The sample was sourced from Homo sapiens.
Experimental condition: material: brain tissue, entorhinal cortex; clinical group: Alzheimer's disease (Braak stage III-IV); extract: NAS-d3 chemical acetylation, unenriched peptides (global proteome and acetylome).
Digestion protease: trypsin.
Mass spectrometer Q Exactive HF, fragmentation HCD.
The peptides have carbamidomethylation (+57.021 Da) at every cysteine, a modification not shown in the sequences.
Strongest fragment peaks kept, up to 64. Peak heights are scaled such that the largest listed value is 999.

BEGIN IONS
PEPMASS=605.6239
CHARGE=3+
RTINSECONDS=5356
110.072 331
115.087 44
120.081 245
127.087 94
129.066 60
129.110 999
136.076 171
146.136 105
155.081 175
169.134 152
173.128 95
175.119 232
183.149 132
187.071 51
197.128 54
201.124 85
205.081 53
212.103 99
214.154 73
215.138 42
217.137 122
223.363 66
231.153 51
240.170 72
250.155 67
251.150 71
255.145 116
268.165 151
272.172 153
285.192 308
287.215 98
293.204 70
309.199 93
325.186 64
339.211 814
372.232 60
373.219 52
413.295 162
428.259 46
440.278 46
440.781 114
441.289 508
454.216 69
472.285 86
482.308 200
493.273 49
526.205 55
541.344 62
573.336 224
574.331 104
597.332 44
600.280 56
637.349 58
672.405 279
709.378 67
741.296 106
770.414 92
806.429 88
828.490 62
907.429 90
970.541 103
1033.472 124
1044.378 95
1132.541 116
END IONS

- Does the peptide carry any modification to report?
  No.

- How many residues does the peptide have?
  It contains 16 residues.

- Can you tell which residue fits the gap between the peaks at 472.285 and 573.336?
  The gap amounts to 101.051; the matching residue is threonine (T) at residue mass 101.048.

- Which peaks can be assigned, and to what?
  175.119 y1 +R, 272.172 y2 +P, 373.219 y3 +T, 472.285 y4 +V, 573.336 y5 +T, 672.405 y6 +V, 828.490 y8 +GV, 526.205 b4, 741.296 b6 +TN, 1044.378 b9 +MDG, 255.145 y2-NH3, 110.072 H immonium

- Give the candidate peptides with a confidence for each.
  HCDLTNMDGVVTVTPR (prob. 99%)

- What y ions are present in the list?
  y1, y2, y3, y4, y5, y6 and y8.

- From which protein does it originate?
  Afadin (AFDN, P55196), residues 449 to 464.

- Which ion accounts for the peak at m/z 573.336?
  The peak at m/z 573.336 comes from y5, that is, the last 5 residues (TVTPR), charge 1+.